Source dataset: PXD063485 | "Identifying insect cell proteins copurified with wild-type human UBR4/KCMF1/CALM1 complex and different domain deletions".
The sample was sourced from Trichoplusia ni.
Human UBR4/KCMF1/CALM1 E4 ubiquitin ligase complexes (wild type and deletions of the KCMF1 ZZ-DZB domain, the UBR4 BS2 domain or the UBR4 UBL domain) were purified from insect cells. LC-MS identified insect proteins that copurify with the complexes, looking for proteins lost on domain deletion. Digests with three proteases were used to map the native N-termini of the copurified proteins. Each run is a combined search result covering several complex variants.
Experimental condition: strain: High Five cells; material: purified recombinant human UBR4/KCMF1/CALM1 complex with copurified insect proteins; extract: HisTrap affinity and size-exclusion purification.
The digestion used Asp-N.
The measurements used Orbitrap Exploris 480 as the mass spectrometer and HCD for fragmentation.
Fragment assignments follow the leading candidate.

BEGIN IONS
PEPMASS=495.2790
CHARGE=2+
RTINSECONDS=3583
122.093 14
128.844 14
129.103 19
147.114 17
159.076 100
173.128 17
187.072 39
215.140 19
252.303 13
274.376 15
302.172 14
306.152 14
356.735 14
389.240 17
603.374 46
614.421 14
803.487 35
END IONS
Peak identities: 147.114 = y(1)+ +K, 389.240 = y(3)+ +IE, 603.374 = y(5)+ +TI, 803.487 = y(7)+ +SL, 187.072 = b(2)+ +DA, 129.103 = y(1)-H2O+, 159.076 = a(2)+, 215.140 = internal-LT, 302.172 = internal-SLT
Top hit: DASLTIIEK
Probability correct: 0.99
Runners-up: -
Theoretical neutral mass: 988.5441 Da | Explained intensity: 73% | Bond coverage: 4 of 8 | Protein: BRCA2-interacting transcriptional repressor EMSY (LOC113493186, A0A7E5VEX5) | Residues: 786-794 | Protein's organism: Trichoplusia ni | Neutral mass: 988.543 Da | Order not fixed by the main ion series: D1-A2, S3-L4, T5-I6, I7-E8